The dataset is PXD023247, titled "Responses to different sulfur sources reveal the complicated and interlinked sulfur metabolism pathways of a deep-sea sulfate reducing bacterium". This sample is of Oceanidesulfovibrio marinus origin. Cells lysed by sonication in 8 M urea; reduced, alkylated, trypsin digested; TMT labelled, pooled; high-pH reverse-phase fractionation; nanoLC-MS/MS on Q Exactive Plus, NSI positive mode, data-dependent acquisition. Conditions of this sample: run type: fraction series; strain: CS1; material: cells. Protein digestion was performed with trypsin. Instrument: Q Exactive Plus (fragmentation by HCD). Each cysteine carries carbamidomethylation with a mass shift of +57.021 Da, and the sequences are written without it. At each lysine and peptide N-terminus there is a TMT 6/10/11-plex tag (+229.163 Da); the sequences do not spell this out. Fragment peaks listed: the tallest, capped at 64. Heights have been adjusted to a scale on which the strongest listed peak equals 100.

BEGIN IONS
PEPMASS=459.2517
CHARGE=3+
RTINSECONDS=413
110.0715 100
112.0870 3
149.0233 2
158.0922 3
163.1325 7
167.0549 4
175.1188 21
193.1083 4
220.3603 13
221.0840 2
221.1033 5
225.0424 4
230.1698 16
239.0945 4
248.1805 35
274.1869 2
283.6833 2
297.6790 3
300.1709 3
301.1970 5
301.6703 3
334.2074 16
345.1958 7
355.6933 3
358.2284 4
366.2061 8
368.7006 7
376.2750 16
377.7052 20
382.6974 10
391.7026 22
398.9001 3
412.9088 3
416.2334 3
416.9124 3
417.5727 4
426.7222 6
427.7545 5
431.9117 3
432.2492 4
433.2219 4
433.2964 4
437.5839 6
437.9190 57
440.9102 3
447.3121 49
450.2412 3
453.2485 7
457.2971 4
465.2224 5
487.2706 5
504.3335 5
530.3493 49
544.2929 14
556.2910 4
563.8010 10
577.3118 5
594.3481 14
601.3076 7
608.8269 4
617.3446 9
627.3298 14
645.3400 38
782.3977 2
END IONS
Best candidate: DAAGTHM(+15.99)AK
Estimated probability: 99%
PTMs: oxidation on M7 | Chemical formula: C52[13C]8H100N14[15N]2O18S | Calculated monoisotopic mass: 1374.7331 Da | Explained intensity: 65% | Bonds covered: 8 of 8 | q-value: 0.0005 | From protein: siroheme decarboxylase (DQK91_13935, A0A6P1ZFW8) | Organism: Oceanidesulfovibrio marinus | Residues the ladder does not order: none
Annotated peaks:
mz,ion
376.2750,y1
447.3121,y2
594.3481,y3
297.6790,y3 2+
366.2061,y4 2+
345.1958,b1
416.2334,b2
487.2706,b3
544.2929,b4
645.3400,b5
782.3977,b6
391.7026,b6 2+
465.2224,b7 2+
530.3493,y3-CH4SO
334.2074,y4-CH4SO 2+
627.3298,b5-H2O
382.6974,b6-H2O 2+
617.3446,a5
437.9190,precursor-CH4SO 3+
453.2485,precursor-H2O 3+
110.0715,imm(H)
230.1698,whole tag